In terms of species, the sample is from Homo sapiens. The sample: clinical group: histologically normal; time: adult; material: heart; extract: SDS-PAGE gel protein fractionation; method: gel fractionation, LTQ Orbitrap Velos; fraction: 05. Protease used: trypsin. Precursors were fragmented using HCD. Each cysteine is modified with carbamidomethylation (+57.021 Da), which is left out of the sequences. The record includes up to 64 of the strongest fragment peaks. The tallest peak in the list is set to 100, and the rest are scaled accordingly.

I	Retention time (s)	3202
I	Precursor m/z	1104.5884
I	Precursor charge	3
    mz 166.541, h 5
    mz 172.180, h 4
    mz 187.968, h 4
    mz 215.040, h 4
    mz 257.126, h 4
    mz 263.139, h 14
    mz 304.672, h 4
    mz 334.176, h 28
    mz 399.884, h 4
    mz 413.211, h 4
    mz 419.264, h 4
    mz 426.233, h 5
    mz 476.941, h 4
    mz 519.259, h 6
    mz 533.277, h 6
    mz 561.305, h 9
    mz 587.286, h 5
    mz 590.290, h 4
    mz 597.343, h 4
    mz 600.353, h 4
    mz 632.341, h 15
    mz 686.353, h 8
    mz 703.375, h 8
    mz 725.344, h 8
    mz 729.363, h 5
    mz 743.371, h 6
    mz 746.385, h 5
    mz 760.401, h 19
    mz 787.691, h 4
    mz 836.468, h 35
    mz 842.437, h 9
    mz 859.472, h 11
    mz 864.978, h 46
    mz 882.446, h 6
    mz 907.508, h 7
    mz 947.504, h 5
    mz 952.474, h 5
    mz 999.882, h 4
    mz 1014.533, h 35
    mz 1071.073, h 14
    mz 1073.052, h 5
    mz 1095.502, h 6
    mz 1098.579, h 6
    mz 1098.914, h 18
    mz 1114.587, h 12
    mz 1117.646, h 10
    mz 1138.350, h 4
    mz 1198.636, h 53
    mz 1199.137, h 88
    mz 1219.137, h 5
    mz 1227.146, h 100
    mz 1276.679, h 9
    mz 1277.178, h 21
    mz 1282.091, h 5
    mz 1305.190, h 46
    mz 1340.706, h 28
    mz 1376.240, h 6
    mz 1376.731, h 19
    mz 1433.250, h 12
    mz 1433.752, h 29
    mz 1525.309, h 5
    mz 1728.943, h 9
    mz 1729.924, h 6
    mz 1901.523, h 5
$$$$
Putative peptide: VYAINAAGVGPASLPSDPATARDPIAPPGPPFPK
Reliability: 0.90
Close rivals: none close
Modified residues: none | Calculated mass: 3310.7350 Da | Intensity explained: 83% | Bonds covered: 16 of 33 | Protein's organism: Homo sapiens | Observed mass: 3310.743 Da | Residues the ladder does not order: V1-Y2, P11-A12, P15-D17, P18-D23, P24-I25, P27-K34
Peak annotations: int. NAA at 257.126, b2 at 263.139, b3 at 334.176, b5 at 561.305, b6 at 632.341, b7-NH3 at 686.353, b7 at 703.375, b8-NH3 at 743.371, b8 at 760.401, y8 at 836.468, b9-NH3 at 842.437, b9 at 859.472, y17^2 at 864.978, y9 at 907.508, y20^2 at 1014.533, y21^2 at 1071.073, precursor-H2O^3 at 1098.579, precursor-NH3^3 at 1098.914, y22^2 at 1114.587, y11 at 1117.646, y24^2 at 1198.636, y24^2 M+1 at 1199.137, y25^2 at 1227.146, y26^2 at 1276.679, y26^2 M+1 at 1277.178, y27^2 at 1305.190, y28^2 at 1340.706, y29^2 at 1376.240, y29^2 M+1 at 1376.731, y30^2 at 1433.250, y30^2 M+1 at 1433.752, y32^2 at 1525.309, y17 at 1728.943